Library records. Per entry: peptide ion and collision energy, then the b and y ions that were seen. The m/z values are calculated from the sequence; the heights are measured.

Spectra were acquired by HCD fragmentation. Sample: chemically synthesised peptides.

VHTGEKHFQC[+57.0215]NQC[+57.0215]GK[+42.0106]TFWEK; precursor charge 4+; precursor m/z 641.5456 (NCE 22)
- 147.113  20.0 [y1]
- 237.135  9.0 [b2]
- 276.155  21.0 [y2]
- 338.182  5.0 [b3]
- 355.679  19.0 [y5(2+)]
- 440.732  8.0 [y6(2+)]
- 446.872  8.0 [b11(3+)]
- 462.235  21.0 [y3]
- 469.243  20.0 [y7(2+)]
- 489.558  75.0 [b12(3+)]
- 524.246  5.0 [b5]
- 542.901  44.0 [b13(3+)]
- 543.238  32.0 [y12(3+)]
- 549.258  30.0 [y8(2+)]
- 561.909  7.0 [b14(3+)]
- 609.303  49.0 [y4]
- 618.611  36.0 [b15(3+)]
- 652.293  18.0 [b16(3+)]
- 669.804  22.0 [b11(2+)]
- 670.309  19.0 [y10(2+)]
- 710.351  100.0 [y5]
- 733.833  75.0 [b12(2+)]
- 763.342  7.0 [b18(3+)]
- 776.349  6.0 [y18(3+)]
- 806.357  23.0 [b19(3+)]
- 813.849  24.0 [b13(2+)]
- 814.353  7.0 [y12(2+)]
- 842.359  38.0 [b14(2+)]
- 880.456  20.0 [y6]
- 927.412  19.0 [b15(2+)]
- 937.478  83.0 [y7]
- 977.936  5.0 [b16(2+)]
- 1097.508  33.0 [y8]

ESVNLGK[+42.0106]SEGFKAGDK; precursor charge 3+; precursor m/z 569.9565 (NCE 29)
- 147.113  6.0 [y1]
- 217.082  6.0 [b2]
- 262.140  2.0 [y2]
- 319.161  4.0 [y3]
- 361.695  3.0 [y7(2+)]
- 390.198  6.0 [y4]
- 469.733  13.0 [y9(2+)]
- 518.293  3.0 [y5]
- 554.785  14.0 [y10(2+)]
- 583.296  100.0 [y11(2+)]
- 639.838  37.0 [y12(2+)]
- 665.362  1.0 [y6]
- 696.859  48.0 [y13(2+)]
- 722.383  10.0 [y7]
- 746.394  14.0 [y14(2+)]
- 789.910  6.0 [y15(2+)]
- 851.426  6.0 [y8]
- 938.458  23.0 [y9]
- 1165.585  5.0 [y11]

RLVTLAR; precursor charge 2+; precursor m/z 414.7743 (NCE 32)
- 175.119  100.0 [y1]
- 246.156  5.0 [y2]
- 270.192  4.0 [b2]
- 359.240  5.0 [y3]
- 369.261  10.0 [b3]
- 460.288  22.0 [y4]
- 470.309  33.0 [b4]
- 559.356  51.0 [y5]
- 583.393  53.0 [b5]
- 654.430  46.0 [b6]
- 672.440  69.0 [y6]

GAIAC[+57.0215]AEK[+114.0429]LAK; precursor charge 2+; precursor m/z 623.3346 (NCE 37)
- 129.066  5.0 [b2]
- 147.113  26.0 [y1]
- 218.150  16.0 [y2]
- 242.150  55.0 [b3]
- 313.187  12.0 [b4]
- 331.234  15.0 [y3]
- 467.245  14.0 [y7(2+)]
- 544.255  5.0 [b6]
- 573.372  35.0 [y4]
- 702.414  24.0 [y5]
- 773.452  58.0 [y6]
- 933.482  59.0 [y7]
- 1004.519  100.0 [y8]
- 1117.603  7.0 [y9]

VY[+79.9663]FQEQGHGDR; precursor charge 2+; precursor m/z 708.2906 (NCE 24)
- 175.119  34.0 [y1]
- 290.146  4.0 [y2]
- 343.105  100.0 [b2]
- 347.167  40.0 [y3]
- 484.226  18.0 [y4]
- 490.174  41.0 [b3]
- 537.242  87.0 [y9(2+)]
- 541.248  58.0 [y5]
- 618.232  33.0 [b4]
- 658.756  61.0 [y10(2+)]
- 669.306  56.0 [y6]
- 747.275  31.0 [b5]
- 798.349  62.0 [y7]
- 875.333  11.0 [b6]
- 926.407  33.0 [y8]
- 932.355  4.0 [b7]
- 1069.414  26.0 [b8]
- 1073.476  85.0 [y9]
- 1241.462  21.0 [b10]

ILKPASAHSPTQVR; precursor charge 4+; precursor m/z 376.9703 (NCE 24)
- 175.119  4.0 [y1]
- 227.175  3.0 [b2]
- 274.187  7.0 [y2]
- 300.677  7.0 [y5(2+)]
- 344.193  2.0 [y6(2+)]
- 384.204  5.0 [y11(3+)]
- 402.246  10.0 [y3]
- 409.748  2.0 [b8(2+)]
- 412.722  3.0 [y7(2+)]
- 426.902  6.0 [y12(3+)]
- 444.254  2.0 [b13(3+)]
- 448.241  1.0 [y8(2+)]
- 453.264  3.0 [b9(2+)]
- 464.597  7.0 [y13(3+)]
- 491.757  6.0 [y9(2+)]
- 503.294  5.0 [y4]
- 527.275  4.0 [y10(2+)]
- 552.314  1.0 [b11(2+)]
- 575.802  100.0 [y11(2+)]
- 600.346  14.0 [y5]
- 639.849  1.0 [y12(2+)]
- 681.429  1.0 [b7]
- 687.378  8.0 [y6]
- 824.437  3.0 [y7]

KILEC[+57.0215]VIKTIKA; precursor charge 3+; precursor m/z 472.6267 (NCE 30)
- 218.150  35.4 [y2]
- 242.186  18.8 [b2]
- 280.692  4.2 [y5(2+)]
- 322.675  6.2 [b5(2+)]
- 331.234  6.2 [y3]
- 337.234  4.2 [y6(2+)]
- 355.270  4.2 [b3]
- 432.282  18.8 [y4]
- 466.784  22.9 [y8(2+)]
- 484.313  12.5 [b4]
- 531.305  18.8 [y9(2+)]
- 543.323  22.9 [b9(2+)]
- 560.377  37.5 [y5]
- 587.847  100.0 [y10(2+)]
- 599.865  12.5 [b10(2+)]
- 644.389  68.8 [y11(2+)]
- 663.913  6.2 [b11(2+)]
- 673.461  29.2 [y6]
- 743.412  22.9 [b6]
- 772.529  8.3 [y7]
- 856.496  18.8 [b7]
- 932.560  14.6 [y8]
- 984.591  4.2 [b8]
- 1061.602  10.4 [y9]
- 1085.639  2.1 [b9]

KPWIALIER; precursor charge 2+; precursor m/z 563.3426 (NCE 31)
- 175.119  15.0 [y1]
- 226.155  28.0 [b2]
- 304.162  3.0 [y2]
- 412.234  9.0 [b3]
- 417.246  5.0 [y3]
- 450.769  2.0 [y7(2+)]
- 499.295  53.0 [y8(2+)]
- 525.318  8.0 [b4]
- 530.330  13.0 [y4]
- 596.355  3.0 [b5]
- 601.367  55.0 [y5]
- 709.440  3.0 [b6]
- 714.451  68.0 [y6]
- 822.524  2.0 [b7]
- 900.530  80.0 [y7]
- 951.566  3.0 [b8]
- 997.583  100.0 [y8]

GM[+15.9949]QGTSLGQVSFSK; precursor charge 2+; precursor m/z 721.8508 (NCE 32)
- 147.113  13.0 [y1]
- 205.064  40.0 [b2]
- 234.145  37.0 [y2]
- 333.123  13.0 [b3]
- 381.213  25.0 [y3]
- 390.144  6.0 [b4]
- 468.245  79.0 [y4]
- 567.314  34.0 [y5]
- 619.822  2.0 [y12(2+)]
- 695.372  10.0 [y6]
- 752.394  100.0 [y7]
- 865.478  32.0 [y8]
- 952.510  51.0 [y9]
- 1053.557  27.0 [y10]
- 1110.579  59.0 [y11]
- 1238.638  17.0 [y12]

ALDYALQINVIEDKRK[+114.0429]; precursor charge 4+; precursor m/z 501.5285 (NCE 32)
- 185.128  24.0 [b2]
- 273.180  6.0 [y3(2+)]
- 300.155  22.0 [b3]
- 330.693  2.0 [y4(2+)]
- 395.214  10.0 [y5(2+)]
- 410.238  6.0 [y9(3+)]
- 417.257  5.0 [y2]
- 451.756  50.0 [y6(2+)]
- 463.219  20.0 [b4]
- 501.291  47.0 [y7(2+)]
- 534.256  51.0 [b5]
- 545.352  24.0 [y3]
- 558.312  100.0 [y8(2+)]
- 614.854  83.0 [y9(2+)]
- 647.340  16.0 [b6]
- 660.379  17.0 [y4]
- 678.883  33.0 [y10(2+)]
- 735.425  24.0 [y11(2+)]
- 770.944  23.0 [y12(2+)]
- 775.398  9.0 [b7]
- 789.421  41.0 [y5]
- 852.476  2.0 [y13(2+)]
- 888.483  1.0 [b8]
- 902.505  42.0 [y6]
- 1001.574  9.0 [y7]
- 1115.617  12.0 [y8]
- 1228.701  4.0 [y9]

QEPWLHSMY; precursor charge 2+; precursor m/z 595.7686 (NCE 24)
- 182.081  37.0 [y1]
- 258.108  43.0 [b2]
- 313.122  4.0 [y2]
- 396.195  1.0 [b6(2+)]
- 400.154  4.0 [y3]
- 439.711  4.0 [b7(2+)]
- 467.218  83.0 [y7(2+)]
- 505.232  8.0 [b8(2+)]
- 531.739  1.0 [y8(2+)]
- 537.213  15.0 [y4]
- 650.297  11.0 [y5]
- 654.325  2.0 [b5]
- 791.383  4.0 [b6]
- 836.376  6.0 [y6]
- 878.416  3.0 [b7]
- 933.429  100.0 [y7]
- 1062.471  2.0 [y8]

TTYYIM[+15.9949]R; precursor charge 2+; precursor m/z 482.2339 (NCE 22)
- 203.103  43.0 [b2]
- 322.154  4.0 [y2]
- 366.166  4.0 [b3]
- 381.186  24.0 [y5(2+)]
- 431.710  7.0 [y6(2+)]
- 435.238  16.0 [y3]
- 529.229  2.0 [b4]
- 598.302  41.0 [y4]
- 761.365  100.0 [y5]
- 862.413  5.0 [y6]

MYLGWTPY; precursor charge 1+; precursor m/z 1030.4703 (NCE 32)
- 279.134  100.0 [y2]
- 295.111  54.0 [b2]
- 380.182  31.0 [y3]
- 408.195  10.0 [b3]
- 465.217  14.0 [b4]
- 566.261  6.0 [y4]
- 623.282  20.0 [y5]
- 651.296  6.0 [b5]
- 752.344  23.0 [b6]

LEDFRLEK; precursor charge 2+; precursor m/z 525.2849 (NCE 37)
- 147.113  24.7 [y1]
- 243.134  26.9 [b2]
- 276.155  3.2 [y2]
- 346.708  10.8 [y5(2+)]
- 358.161  7.5 [b3]
- 389.239  5.4 [y3]
- 404.222  5.4 [y6(2+)]
- 468.743  10.8 [y7(2+)]
- 545.341  7.5 [y4]
- 661.330  24.7 [b5]
- 692.409  96.8 [y5]
- 774.414  4.3 [b6]
- 807.436  100.0 [y6]
- 903.457  9.7 [b7]
- 936.479  69.9 [y7]